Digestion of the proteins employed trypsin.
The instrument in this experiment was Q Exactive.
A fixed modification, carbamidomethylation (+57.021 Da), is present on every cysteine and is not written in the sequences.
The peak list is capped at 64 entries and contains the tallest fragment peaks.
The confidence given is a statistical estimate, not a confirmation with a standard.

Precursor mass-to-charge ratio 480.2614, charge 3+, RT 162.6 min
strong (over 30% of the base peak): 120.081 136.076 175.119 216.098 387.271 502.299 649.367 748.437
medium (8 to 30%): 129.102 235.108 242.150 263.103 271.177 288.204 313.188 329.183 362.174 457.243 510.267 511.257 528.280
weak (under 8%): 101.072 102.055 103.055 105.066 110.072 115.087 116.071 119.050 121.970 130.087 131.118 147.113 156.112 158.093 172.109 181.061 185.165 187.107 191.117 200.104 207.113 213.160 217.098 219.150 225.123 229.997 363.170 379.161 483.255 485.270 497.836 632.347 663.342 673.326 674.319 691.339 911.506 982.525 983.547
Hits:
- SQIQAYVFDVIR: 0.99
PTMs: none
Formula: C66H103N17O19
Explained intensity: 90%
Interpreted peaks:
mz,ion
649.37,y5
136.08,imm(Y)
120.08,imm(F)
502.30,y4
387.27,y3
748.44,y6
216.10,b2
175.12,y1
528.28,b5
362.17,internal VFD
242.15,internal QI
288.20,y2
263.10,internal FD
511.26,b5-NH3
313.19,internal IQA
235.11,internal AY
271.18,y2-NH3
457.24,b4
329.18,b3
510.27,b5-H2O
158.09,y1-NH3
982.53,y8
101.07,imm(Q)
691.34,b6
363.17,internal QAY
200.10,internal QA
213.16,internal VI
207.11,internal AY-CO
185.17,internal VI-CO
632.35,y5-NH3
674.32,b6-NH3
673.33,b6-H2O
911.51,y7
663.34,a6
485.27,y4-NH3
483.26,y8-NH3²⁺
172.11,internal QA-CO